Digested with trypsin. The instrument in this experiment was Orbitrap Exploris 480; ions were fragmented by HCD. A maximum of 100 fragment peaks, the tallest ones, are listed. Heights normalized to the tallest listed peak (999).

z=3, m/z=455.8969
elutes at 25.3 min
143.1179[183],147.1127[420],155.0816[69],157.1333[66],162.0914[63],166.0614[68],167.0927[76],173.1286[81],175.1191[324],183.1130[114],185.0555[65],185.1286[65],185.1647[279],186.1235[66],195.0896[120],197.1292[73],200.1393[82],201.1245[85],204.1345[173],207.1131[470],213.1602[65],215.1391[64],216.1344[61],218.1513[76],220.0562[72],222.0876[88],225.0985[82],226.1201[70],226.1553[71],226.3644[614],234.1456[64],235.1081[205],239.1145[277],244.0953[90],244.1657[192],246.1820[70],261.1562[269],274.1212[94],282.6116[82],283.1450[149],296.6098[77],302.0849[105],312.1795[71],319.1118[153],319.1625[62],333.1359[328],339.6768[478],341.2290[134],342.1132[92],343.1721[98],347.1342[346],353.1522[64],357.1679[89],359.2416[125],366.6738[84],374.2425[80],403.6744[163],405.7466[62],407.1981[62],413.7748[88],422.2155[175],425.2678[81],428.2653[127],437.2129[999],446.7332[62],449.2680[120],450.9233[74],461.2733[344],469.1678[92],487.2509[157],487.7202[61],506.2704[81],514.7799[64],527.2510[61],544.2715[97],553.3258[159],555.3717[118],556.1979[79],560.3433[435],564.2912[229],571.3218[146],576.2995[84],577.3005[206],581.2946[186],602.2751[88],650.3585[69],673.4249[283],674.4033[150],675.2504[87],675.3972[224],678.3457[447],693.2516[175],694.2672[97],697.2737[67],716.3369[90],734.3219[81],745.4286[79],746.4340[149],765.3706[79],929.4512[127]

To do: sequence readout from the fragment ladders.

The precursor sits at m/z 455.8969 with charge 3+, so the neutral mass is 1364.669 Da.

y ions: C-terminus first, starting mass water plus a proton (19.018):
y1 147.1127: +128.0949 = K
y2 204.1345: +57.0218 = G
y3 261.1562: +57.0217 = G
y4 374.2425: +113.0863 = L/I
y5 461.2733: +87.0308 = S
y6 560.3433: +99.0700 = V
y7 673.4249: +113.0816 = L/I
Subtracting the last y ion from MH+: 692.25 = an unresolved gap

From a start of one proton (1.007), the b ions read from the N-terminal end:
b2 239.1145: +238.1072 = a gap (could be H + T, in either order)
b4 469.1678: +230.0533 = tentatively D + D
b5 556.1979: +87.0301 = S
b6 693.2516: +137.0537 = H

Putting the steps together: (238.1072 Da)(230.0533 Da)SHLVSLGGK. This is not a full sequence. I and L are not distinguished.

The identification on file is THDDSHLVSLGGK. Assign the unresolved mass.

TH accounts for the 238.1072 gap (calc. 238.107).
DD accounts for the 230.0533 gap (calc. 230.054).
The peptide's calculated mass is 1364.668 Da.

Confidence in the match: firm
Assigned peaks:
147.1127 y1
204.1345 y2
261.1562 y3
374.2425 y4
461.2733 y5
560.3433 y6
673.4249 y7
405.7466 y8 2+
449.2680 y9 2+
564.2912 y11 2+
422.2155 y12 3+
239.1145 b2
469.1678 b4
556.1979 b5
693.2516 b6
347.1342 b6 2+
403.6744 b7 2+
186.1235 y2-H2O
675.2504 b6-H2O
487.7202 b9-H2O 2+
544.2715 b10-H2O 2+